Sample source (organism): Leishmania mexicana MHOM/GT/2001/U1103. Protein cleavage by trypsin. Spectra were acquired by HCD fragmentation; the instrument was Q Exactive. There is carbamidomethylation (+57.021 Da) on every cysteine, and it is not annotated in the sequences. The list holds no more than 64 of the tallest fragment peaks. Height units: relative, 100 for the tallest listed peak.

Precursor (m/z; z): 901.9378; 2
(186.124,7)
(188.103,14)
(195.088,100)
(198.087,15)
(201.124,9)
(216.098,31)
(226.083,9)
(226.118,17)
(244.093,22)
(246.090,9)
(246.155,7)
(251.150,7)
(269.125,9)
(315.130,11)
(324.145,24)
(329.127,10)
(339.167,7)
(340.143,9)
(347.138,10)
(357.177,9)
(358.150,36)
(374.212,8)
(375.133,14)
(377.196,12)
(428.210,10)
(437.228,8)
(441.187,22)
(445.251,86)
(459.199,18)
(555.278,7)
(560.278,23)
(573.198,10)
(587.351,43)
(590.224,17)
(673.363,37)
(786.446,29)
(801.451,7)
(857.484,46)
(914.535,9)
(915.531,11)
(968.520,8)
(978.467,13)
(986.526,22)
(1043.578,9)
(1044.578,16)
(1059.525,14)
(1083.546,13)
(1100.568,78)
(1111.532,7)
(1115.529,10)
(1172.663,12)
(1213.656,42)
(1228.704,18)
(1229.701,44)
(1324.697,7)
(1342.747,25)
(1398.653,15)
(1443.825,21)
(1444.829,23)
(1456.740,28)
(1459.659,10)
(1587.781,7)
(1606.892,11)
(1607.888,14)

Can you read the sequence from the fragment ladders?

The precursor sits at m/z 901.9378 with charge 2+, so the neutral mass is 1801.861 Da.

y ions, from the C-terminus, starting at water plus a proton (19.018):
y2 246.155: +227.137 = a gap that may be A + R, or L/I + N, or Q + V (this step gives no order)
y3 374.212: +128.057 = Q
y4 445.251: +71.039 = A
y5 560.278: +115.027 = D
y6 673.363: +113.085 = L/I
y7 786.446: +113.083 = L/I
y8 857.484: +71.038 = A
y9 986.526: +129.042 = E
y10 1100.568: +114.042 = N
y11 1213.656: +113.088 = L/I
y13 1456.740: +243.084 = a gap that may be D + Q, or E + N, or G + W (this step gives no order)
y14 1587.781: +131.041 = M
Step from the final y ion to the whole peptide (MH+): 215.09 = a gap that may be N + T, or Q + S (this step gives no order)

b series, N-terminal end first, starting from the mass of a proton (1.007):
b2 216.098: +215.091 = a gap that may be N + T, or Q + S (this step gives no order)
b3 347.138: +131.040 = M
b5 590.224: +243.086 = a gap that may be D + Q, or E + N, or G + W (this step gives no order)

Sequence with mass gaps: {215.091}M{243.086}LNEALLDAQ{227.137}. Any L could be I.

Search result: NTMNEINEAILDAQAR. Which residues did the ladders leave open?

Gap 215.091 -> NT (215.091)
Gap 243.086 -> NE (243.086)
Gap 227.137 -> AR (227.138)
The whole peptide comes to 1801.863 Da, against 1801.861 measured.

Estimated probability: 99%
Annotated peaks: {"246.155": "y2 +AR", "374.212": "y3 +Q", "445.251": "y4 +A", "560.278": "y5 +D", "673.363": "y6 +L", "786.446": "y7 +I", "857.484": "y8 +A", "986.526": "y9 +E", "1100.568": "y10 +N", "1213.656": "y11 +I", "1456.740": "y13 +NE", "1587.781": "y14 +M", "216.098": "b2 +NT", "347.138": "b3 +M", "590.224": "b5 +NE", "968.520": "y9-18", "1083.546": "y10-17", "1324.697": "y12-18", "198.087": "b2-18", "329.127": "b3-18", "573.198": "b5-17", "188.103": "a2", "226.083": "internal NE-18", "244.093": "internal NE", "246.090": "internal MN", "315.130": "internal NEA", "339.167": "internal NEI-18", "357.177": "internal NEI", "375.133": "internal MNE"}
Apparently also in the isolation window: GHYTIGKEIVDLALDR/2 at m/z 900.48, with b2 195.088, b3 358.150, b4 459.199, y5 587.351, y7 801.451, y8 914.535, y9 1043.578